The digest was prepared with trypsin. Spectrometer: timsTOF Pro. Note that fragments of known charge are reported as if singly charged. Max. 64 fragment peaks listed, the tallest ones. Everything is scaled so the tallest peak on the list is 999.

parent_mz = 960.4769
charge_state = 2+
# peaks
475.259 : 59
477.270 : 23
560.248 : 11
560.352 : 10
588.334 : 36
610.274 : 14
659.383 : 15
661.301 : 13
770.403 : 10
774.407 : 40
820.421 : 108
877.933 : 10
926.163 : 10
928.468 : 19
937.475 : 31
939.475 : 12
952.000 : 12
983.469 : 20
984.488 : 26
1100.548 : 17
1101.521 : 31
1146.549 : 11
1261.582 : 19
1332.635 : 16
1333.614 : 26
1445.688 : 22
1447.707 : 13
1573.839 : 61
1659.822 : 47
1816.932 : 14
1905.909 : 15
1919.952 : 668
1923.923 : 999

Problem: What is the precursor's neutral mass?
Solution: 1918.939 Da [(m/z − 1.00728) × 2].

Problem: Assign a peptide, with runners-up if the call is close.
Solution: M[+15.9949]IK[+86.0368]LADYYPINSDFK - 90%

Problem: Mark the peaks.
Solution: 475.259 b3; 560.352 a4; 588.334 b4; 610.274 y5; 659.383 b5; 774.407 b6; 820.421 y7; 937.475 b7; 983.469 y8; 1100.548 b8; 1146.549 y9; 1261.582 y10; 1332.635 y11; 1445.688 y12; 1659.822 y13; 1919.952 p